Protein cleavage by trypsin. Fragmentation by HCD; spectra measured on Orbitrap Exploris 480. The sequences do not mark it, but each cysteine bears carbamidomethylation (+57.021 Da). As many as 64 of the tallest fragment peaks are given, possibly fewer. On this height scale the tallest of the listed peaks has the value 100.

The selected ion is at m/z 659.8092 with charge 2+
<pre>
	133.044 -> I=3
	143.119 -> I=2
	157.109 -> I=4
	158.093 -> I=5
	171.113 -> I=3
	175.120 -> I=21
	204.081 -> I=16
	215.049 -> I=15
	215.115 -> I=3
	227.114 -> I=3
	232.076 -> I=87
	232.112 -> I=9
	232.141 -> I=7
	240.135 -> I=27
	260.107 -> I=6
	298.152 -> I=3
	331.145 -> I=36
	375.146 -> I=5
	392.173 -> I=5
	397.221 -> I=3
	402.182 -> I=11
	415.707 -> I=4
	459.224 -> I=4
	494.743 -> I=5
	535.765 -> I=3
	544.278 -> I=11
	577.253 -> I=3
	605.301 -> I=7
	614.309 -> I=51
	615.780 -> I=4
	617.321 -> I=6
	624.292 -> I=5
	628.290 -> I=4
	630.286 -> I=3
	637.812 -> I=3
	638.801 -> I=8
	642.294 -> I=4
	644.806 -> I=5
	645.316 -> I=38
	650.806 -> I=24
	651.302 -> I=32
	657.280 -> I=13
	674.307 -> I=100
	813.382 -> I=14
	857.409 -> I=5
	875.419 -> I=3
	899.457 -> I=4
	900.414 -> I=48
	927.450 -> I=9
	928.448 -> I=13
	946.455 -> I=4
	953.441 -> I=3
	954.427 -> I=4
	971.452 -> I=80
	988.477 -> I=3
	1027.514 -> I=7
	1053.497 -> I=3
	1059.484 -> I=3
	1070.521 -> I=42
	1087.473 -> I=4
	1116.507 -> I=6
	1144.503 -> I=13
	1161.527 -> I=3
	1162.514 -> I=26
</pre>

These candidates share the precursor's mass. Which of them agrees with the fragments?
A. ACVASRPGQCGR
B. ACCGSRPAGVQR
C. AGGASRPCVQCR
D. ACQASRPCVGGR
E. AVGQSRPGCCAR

A, sequence ACVASRPGQCGR.

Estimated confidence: 0.99
Peaks accounted for:
m/z 175.120: y1
m/z 232.141: y2
m/z 392.173: y3
m/z 577.253: y5
m/z 674.307: y6
m/z 415.707: y7^2
m/z 459.224: y8^2
m/z 988.477: y9
m/z 494.743: y9^2
m/z 544.278: y10^2
m/z 624.292: y11^2
m/z 232.076: b2
m/z 331.145: b3
m/z 402.182: b4
m/z 645.316: b6
m/z 927.450: b9
m/z 1087.473: b10
m/z 1144.503: b11
m/z 157.109: y1-18
m/z 158.093: y1-17
m/z 215.115: y2-17
m/z 375.146: y3-17
m/z 657.280: y6-17
m/z 813.382: y7-17
m/z 900.414: y8-17
m/z 971.452: y9-17
m/z 1070.521: y10-17
m/z 535.765: y10-17^2
m/z 615.780: y11-17^2
m/z 628.290: b6-17
m/z 204.081: a2
m/z 617.321: a6
m/z 899.457: a9
m/z 1059.484: a10
m/z 1116.507: a11
m/z 650.806: precursor-18^2
m/z 651.302: precursor-17^2
m/z 143.119: int(VA-28)
m/z 171.113: int(VA)
m/z 232.112: int(CV-28)
m/z 260.107: int(CV)
m/z 133.044: immonium C(cam)